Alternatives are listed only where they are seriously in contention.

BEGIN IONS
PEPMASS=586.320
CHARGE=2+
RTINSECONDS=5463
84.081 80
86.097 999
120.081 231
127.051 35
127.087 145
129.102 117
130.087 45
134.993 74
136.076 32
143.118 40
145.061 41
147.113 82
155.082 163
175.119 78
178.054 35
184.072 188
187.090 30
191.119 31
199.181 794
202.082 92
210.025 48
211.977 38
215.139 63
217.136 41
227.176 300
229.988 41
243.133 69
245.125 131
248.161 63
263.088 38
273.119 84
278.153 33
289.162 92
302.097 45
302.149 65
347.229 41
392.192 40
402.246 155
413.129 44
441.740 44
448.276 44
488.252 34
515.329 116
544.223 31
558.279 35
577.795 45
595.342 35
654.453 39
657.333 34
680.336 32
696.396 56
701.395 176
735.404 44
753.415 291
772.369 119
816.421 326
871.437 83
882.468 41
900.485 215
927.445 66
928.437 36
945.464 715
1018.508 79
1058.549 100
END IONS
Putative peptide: LLEDDALINR (99%)
PTMs: none
Matched intensity: 54%
Cleavages seen: 8 of 9
Precursor neutral mass: 1170.625 Da
Ion assignments: 86.097 -> immonium L/I | 175.119 -> y1 | 199.181 -> a2 | 215.139 -> internal LE-CO | 227.176 -> b2 | 243.133 -> internal LE | 289.162 -> y2 | 302.097 -> internal DDA | 402.246 -> y3 | 515.329 -> y4 | 701.395 -> y6 | 816.421 -> y7 | 927.445 -> y8-H2O | 928.437 -> y8-NH3 | 945.464 -> y8 | 1058.549 -> y9
Further peaks fit a co-eluting peptide: GSGAFGTFTVTK [z=2] - 145.061 -> b2 | 147.113 -> y1 | 202.082 -> b3 | 248.161 -> y2 | 273.119 -> b4 | 347.229 -> y3 | 448.276 -> y4 | 595.342 -> y5 | 696.396 -> y6 | 753.415 -> y7 | 900.485 -> y8

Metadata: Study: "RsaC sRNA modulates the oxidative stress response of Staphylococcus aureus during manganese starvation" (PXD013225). This sample is of Staphylococcus aureus origin. Experimental condition: material: cytoplasmic proteins; method: label-free nanoLC-MS/MS. Protein digestion was performed with trypsin.